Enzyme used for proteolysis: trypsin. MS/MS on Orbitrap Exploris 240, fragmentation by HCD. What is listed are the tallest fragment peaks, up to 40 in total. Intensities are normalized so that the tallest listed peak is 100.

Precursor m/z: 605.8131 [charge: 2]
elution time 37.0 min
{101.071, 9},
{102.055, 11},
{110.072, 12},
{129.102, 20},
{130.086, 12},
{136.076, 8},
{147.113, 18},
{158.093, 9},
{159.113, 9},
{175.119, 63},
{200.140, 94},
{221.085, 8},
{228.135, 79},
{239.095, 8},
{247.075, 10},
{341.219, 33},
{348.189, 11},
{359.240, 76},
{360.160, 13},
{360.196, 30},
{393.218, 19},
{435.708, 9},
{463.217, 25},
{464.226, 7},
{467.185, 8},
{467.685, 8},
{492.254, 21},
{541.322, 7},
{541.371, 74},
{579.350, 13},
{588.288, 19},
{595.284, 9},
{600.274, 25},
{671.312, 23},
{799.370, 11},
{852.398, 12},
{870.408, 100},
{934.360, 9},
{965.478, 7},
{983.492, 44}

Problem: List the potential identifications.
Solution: NLIAQAHN[Deamidated]GSGK (confident, 98%)

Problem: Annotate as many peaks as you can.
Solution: {"Imm-Q": 101.071, "Imm-H": 110.072, "y1-18": 129.102, "y1-17": 130.086, "y1": 147.113, "a2": 200.140, "b2": 228.135, "b3": 341.219, "y4": 348.189, "y9^2+": 435.708, "y5": 463.217, "y10^2+": 492.254, "y6": 600.274, "y7": 671.312, "y8": 799.370, "y9-18": 852.398, "y9": 870.408, "y10-18": 965.478, "y10": 983.492}

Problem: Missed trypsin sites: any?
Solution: None present.

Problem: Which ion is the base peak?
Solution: At m/z 870.408: y9, corresponding to the last 9 residues (AQAHNGSGK), charge 1+.

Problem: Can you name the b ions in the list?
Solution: b2 and b3.

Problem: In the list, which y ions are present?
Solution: y1, y4, y5, y6, y7, y8, y9 and y10.